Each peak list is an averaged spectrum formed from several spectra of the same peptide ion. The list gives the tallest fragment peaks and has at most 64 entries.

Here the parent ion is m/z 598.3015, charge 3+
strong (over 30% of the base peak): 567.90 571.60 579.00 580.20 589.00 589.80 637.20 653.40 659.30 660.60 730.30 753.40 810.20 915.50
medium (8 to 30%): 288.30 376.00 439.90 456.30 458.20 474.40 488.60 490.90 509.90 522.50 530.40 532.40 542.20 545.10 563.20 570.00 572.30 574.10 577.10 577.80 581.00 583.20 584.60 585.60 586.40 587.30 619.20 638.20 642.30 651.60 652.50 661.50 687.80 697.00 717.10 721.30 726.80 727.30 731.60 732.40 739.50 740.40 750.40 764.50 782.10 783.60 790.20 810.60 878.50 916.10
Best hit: EC[Carbamidomethyl]ALYLQGQAEELLR
Probability correct: 99%
Not ruled out: none close
Modifications: carbamidomethylation on C2; Elemental formula: C77H125N21O26S; Calculated monoisotopic mass: 1791.8825 Da; Explained intensity: 43%; Bond coverage: 11 of 14; From protein: Vigilin 1 (vgl1, O59810); Residues: 400-414; Order not shown by the fragments: E1-A3, G8-Q9
What each peak is: y_2+ = 288.30, y_4+ = 530.40, y_5+ = 659.30, y_6+ = 730.30, y_8+ = 915.50, y_8++ = 458.20, y_9++ = 522.50, y_10++ = 579.00, y_11++ = 660.60, y_12++ = 717.10, b_5+ = 637.20, b_6+ = 750.40, b_7+ = 878.50, b_7++ = 439.90, b_9++ = 532.40, b_10++ = 567.90, b_12++ = 697.00, b_13++ = 753.40, b_14++ = 810.20, b_5-H2O+ = 619.20, b_5+ M+1 = 638.20

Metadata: Taxonomy: Schizosaccharomyces pombe. Fragmentation: CID. Expect fragment mass errors of up to 0.5 m/z.